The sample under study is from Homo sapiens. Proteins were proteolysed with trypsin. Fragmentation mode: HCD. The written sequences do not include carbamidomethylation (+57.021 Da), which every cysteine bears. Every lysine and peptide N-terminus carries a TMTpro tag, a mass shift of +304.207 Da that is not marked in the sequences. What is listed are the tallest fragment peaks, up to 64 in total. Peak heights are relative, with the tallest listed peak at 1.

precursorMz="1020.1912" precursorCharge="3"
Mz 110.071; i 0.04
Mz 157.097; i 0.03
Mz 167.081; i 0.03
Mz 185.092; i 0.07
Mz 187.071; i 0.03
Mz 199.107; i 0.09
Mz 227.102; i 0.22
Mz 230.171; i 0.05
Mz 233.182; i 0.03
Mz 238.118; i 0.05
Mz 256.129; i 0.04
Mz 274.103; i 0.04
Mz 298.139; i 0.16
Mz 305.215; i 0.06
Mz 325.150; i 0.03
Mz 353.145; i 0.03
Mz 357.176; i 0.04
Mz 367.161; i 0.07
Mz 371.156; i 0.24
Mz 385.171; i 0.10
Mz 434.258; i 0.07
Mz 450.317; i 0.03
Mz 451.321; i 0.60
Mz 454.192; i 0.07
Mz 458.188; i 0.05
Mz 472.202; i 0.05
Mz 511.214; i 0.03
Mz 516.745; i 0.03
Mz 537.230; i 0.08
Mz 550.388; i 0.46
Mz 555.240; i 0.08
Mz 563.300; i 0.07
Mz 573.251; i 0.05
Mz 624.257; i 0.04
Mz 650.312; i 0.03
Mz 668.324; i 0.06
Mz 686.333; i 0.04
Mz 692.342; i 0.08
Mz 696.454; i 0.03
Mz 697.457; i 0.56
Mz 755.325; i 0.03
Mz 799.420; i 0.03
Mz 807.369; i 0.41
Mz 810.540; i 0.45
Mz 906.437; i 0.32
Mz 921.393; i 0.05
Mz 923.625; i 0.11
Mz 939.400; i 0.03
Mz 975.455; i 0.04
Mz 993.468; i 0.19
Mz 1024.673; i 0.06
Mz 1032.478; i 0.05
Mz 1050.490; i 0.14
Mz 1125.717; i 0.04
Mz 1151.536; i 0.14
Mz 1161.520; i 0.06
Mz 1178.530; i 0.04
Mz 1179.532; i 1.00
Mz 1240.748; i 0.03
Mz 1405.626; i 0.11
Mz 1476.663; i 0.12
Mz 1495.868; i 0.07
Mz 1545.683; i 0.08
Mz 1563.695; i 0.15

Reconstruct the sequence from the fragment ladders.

Converting the precursor at m/z 1020.1912 (3+) to neutral mass gives 3057.552 Da.

y ions in order from the C-terminus, measured from water plus a proton (19.018):
y1 451.321: +432.303 = K(+304.21)
y2 550.388: +99.067 = V
y3 697.457: +147.069 = F
y4 810.540: +113.083 = L/I
y5 923.625: +113.085 = L/I
y6 1024.673: +101.048 = T
y7 1125.717: +101.044 = T
y8 1240.748: +115.031 = D
y 1495.868: +255.120 = a gap, left open
Last y ion to MH+: 1562.69 = a gap, left open

b series from the N-terminal end, starting value H+ (1.007):
b1 434.258: +433.251 = E with the terminal +304.21
b2 563.300: +129.042 = E
b3 692.342: +129.042 = E
b4 807.369: +115.027 = D
b5 906.437: +99.068 = V
b6 993.468: +87.031 = S
b7 1050.490: +57.022 = G
b8 1179.532: +129.042 = E
b10 1405.626: +226.094 = a gap (could be E + P, in either order)
b11 1476.663: +71.037 = A
b12 1563.695: +87.032 = S

Result: EEEDVSGE<226.094>AS<255.120>DTTLLFVK, incomplete where a mass is shown. Read L as L or I.

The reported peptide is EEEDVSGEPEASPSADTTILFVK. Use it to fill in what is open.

226.094 Da is PE, whose residues add up to 226.095.
255.120 Da is PSA, whose residues add up to 255.122.
Calculated mass 3057.553 Da; observed 3057.552 Da.

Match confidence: 99%
Annotated peaks: b_8 1179.532; y_1 451.321; y_3 697.457; y_2 550.388; y_4 810.540; b_4 807.369; b_5 906.437; SGEP internal 371.156; EP internal 227.102; b_6 993.468; PEA internal 298.139; b_12 1563.695; a_8 1151.536; b_7 1050.490; b_11 1476.663; b_10 1405.626; y_5 923.625; PEAS internal 385.171; EP-CO internal 199.107; b_3 692.342; b_12-H2O 1545.683; b_1 434.258; y_11 1495.868; SP internal 185.092; b_2 563.300; b_8-H2O 1161.520; y_6 1024.673; intact tag 305.215; PSADT internal 472.202; ASP-H2O internal 238.118; PSADTT internal 573.251; b_7-H2O 1032.478; b_6-H2O 975.455; SGE internal 274.103; y_7 1125.717; ASP internal 256.129; SP-CO internal 157.097; SP-H2O internal 167.081; y_8 1240.748; GE internal 187.071